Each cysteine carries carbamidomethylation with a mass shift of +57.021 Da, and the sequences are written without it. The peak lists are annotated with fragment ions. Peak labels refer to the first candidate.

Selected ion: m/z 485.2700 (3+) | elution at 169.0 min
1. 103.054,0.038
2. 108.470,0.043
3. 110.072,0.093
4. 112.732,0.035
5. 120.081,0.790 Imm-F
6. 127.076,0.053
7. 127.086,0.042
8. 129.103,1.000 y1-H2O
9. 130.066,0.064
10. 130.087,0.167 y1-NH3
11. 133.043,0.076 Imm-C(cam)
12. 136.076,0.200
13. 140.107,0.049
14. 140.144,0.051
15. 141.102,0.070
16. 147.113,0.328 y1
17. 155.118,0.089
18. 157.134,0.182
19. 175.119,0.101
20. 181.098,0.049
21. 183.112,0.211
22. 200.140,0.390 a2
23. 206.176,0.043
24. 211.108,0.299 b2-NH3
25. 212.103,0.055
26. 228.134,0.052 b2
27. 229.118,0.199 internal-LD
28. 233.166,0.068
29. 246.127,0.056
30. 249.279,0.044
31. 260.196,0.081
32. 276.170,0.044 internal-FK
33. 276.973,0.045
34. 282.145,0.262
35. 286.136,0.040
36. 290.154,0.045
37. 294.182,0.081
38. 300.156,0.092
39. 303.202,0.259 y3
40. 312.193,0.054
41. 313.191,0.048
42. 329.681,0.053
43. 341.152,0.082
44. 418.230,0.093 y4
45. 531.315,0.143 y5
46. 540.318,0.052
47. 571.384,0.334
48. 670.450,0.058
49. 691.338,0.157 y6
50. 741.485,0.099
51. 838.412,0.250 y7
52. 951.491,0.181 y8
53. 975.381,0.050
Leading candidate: NLFKIFCLDGVK
Assignment confidence: 99%
Chemical formula: C68H108N16O17S
Error: +5.7 ppm
Bonds covered: 8 of 11
Protein match: Nicotinamide N-methyltransferase (NNMT, P40261)
Protein's organism: Homo sapiens
Neutral mass: 1452.788 Da
Order not shown by the fragments: N1-L2, F3-K4, G10-V11

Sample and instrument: Species of origin: Homo sapiens. The sample: material: primary fibroblasts; treatment: untreated control; extract: cytoplasmic fraction; method: LC-MS/MS data-dependent, Q Exactive, label-free. Digestion was done with trypsin. How were the ions fragmented? By HCD.